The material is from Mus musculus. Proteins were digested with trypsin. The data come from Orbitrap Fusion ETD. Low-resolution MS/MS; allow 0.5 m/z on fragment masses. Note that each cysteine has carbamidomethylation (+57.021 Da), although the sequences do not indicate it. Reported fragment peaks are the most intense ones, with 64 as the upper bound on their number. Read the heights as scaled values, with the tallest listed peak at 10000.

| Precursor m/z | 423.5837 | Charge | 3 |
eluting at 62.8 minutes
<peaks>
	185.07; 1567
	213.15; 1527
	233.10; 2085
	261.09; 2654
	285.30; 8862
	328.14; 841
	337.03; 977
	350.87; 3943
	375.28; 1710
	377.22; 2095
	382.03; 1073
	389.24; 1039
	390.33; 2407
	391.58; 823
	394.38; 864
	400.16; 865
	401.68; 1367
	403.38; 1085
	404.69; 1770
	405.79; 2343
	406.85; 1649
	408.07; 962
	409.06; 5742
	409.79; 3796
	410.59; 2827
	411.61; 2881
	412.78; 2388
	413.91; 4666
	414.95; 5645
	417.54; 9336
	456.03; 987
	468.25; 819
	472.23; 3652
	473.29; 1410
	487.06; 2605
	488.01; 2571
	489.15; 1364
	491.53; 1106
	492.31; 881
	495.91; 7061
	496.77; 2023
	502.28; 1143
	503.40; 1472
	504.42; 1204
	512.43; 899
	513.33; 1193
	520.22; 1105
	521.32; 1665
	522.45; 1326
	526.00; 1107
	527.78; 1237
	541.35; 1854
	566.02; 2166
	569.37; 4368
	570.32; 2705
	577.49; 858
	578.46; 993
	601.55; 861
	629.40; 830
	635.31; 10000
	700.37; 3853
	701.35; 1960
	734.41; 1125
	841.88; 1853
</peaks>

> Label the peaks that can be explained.
233.10: a2, 261.09: b2, 285.30: y5 2+, 350.87: b6 2+, 375.28: y3, 389.24: b3, 417.54: parent-H2O 3+, 472.23: y4, 473.29: y4 iso1, 502.28: b4, 569.37: y5, 578.46: y10 2+, 700.37: b6, 701.35: b6 iso1

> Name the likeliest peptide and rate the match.
LFQLPTPPLSR (99%)